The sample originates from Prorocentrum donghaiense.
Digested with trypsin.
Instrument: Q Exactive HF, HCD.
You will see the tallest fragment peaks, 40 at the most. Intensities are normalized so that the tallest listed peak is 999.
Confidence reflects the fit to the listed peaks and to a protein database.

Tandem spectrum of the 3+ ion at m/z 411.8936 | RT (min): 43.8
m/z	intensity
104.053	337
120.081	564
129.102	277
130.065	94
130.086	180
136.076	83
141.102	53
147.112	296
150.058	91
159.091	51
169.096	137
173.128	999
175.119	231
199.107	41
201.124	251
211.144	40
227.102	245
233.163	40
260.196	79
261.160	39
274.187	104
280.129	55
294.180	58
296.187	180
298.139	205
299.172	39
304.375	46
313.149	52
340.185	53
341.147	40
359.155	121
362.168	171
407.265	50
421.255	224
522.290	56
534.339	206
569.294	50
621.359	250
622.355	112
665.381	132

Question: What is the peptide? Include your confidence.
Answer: KDDPLMLFVR 0.99

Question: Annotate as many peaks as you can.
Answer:
104.053 → immonium M
120.081 → immonium F
175.119 → y1
227.102 → b2-NH3
274.187 → y2
341.147 → b3-H2O
359.155 → b3
421.255 → y3
534.339 → y4
569.294 → b5
665.381 → y5

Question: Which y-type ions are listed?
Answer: y1, y2, y3, y4 and y5.

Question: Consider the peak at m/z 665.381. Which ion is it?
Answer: Peak at m/z 665.381, assigned y5: the last 5 residues (MLFVR), charge 1+.